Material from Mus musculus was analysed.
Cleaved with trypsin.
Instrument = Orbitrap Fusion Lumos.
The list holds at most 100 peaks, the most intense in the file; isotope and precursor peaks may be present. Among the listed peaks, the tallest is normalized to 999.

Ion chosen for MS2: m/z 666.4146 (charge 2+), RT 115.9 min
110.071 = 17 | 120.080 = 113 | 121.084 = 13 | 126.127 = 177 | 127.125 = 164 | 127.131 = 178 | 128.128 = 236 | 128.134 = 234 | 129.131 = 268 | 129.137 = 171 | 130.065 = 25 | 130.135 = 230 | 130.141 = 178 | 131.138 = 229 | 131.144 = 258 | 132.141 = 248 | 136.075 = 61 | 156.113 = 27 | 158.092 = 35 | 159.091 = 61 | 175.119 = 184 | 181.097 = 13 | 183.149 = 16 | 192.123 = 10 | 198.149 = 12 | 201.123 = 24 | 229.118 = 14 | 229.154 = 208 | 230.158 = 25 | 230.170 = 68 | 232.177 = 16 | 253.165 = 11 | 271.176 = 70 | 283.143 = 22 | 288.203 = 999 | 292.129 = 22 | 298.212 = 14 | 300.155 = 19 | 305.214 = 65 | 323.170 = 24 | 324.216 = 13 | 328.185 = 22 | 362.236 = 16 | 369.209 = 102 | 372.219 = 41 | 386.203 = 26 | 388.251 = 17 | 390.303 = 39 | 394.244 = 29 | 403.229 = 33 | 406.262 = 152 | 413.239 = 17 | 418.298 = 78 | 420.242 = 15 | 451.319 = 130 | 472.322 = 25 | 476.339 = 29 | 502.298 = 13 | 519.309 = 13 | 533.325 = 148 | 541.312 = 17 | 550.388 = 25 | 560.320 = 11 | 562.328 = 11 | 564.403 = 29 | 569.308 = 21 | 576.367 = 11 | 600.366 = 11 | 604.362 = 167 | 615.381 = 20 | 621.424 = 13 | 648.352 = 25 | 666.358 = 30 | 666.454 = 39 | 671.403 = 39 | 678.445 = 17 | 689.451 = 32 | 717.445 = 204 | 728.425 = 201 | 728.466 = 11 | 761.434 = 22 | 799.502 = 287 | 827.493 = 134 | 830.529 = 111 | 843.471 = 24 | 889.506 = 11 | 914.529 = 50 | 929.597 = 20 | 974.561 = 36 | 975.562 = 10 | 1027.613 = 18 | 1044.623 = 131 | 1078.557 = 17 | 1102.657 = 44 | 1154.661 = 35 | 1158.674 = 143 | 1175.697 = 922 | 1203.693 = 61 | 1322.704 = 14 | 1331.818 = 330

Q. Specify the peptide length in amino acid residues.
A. 9 residues.

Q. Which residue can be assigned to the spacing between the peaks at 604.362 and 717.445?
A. The two peaks differ by 113.083; this matches leucine or isoleucine (L/I), residue mass 113.084.

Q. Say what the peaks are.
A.
mz,ion
126.127,reporter ion
127.125,reporter ion
127.131,reporter ion
128.128,reporter ion
128.134,reporter ion
129.131,reporter ion
129.137,reporter ion
130.135,reporter ion
130.141,reporter ion
131.138,reporter ion
131.144,reporter ion
132.141,reporter ion
158.092,y1-17
175.119,y1
201.123,internal DL-28
229.118,internal DL
271.176,y2-17
288.203,y2
298.212,internal AIL
300.155,internal DAI
305.214,intact tag
328.185,internal LVD
386.203,y3-17
390.303,a1
403.229,y3
413.239,internal DAIL
418.298,b1
502.298,y4
533.325,b2
576.367,a3
604.362,b3
615.381,y5
689.451,a4
717.445,b4
728.466,y6
799.502,y7
830.529,b5
914.529,y8
929.597,b6
1044.623,b7
1331.818,p

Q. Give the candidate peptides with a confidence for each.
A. (tmtpro)-LDAILVDLR
Confidence in the match: 0.99
Next best: none